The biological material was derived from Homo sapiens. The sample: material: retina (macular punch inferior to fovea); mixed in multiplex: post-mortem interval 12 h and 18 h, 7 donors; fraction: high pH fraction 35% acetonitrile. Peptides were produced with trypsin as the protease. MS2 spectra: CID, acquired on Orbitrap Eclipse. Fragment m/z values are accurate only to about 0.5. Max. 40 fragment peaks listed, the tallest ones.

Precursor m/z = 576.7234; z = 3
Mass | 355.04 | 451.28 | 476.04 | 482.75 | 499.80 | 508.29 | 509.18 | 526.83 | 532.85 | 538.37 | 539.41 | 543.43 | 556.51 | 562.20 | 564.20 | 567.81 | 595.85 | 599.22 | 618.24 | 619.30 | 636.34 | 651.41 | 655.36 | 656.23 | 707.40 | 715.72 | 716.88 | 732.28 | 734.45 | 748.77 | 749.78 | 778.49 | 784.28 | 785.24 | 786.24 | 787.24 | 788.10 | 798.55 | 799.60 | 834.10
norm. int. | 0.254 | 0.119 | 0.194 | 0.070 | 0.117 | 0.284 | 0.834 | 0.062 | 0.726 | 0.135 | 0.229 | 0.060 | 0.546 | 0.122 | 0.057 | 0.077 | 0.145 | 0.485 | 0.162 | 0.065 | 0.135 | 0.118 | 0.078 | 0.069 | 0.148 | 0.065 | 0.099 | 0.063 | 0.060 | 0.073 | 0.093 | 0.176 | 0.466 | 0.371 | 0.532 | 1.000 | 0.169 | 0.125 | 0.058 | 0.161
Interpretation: [TMTpro]-NIK[TMTpro]IISK[TMTpro] (strong, 85%) or anything else (very weak, 15%)
PTMs: a TMTpro tag on the N-terminus, a TMTpro tag on K3 and a TMTpro tag on K7
Chemical formula: C61[13C]21H145N13[15N]6O19
Calculated mass: 1727.1491 Da
Intensity explained: 16%
Bond coverage: 6 of 6
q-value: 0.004
Peak annotations: 599.22 [y5++]; 539.41 [b4++]; 595.85 [b5++]; 538.37 [y2]; 451.28 [y1]; 651.41 [y3]; 655.36 [y6++]; 482.75 [b3++]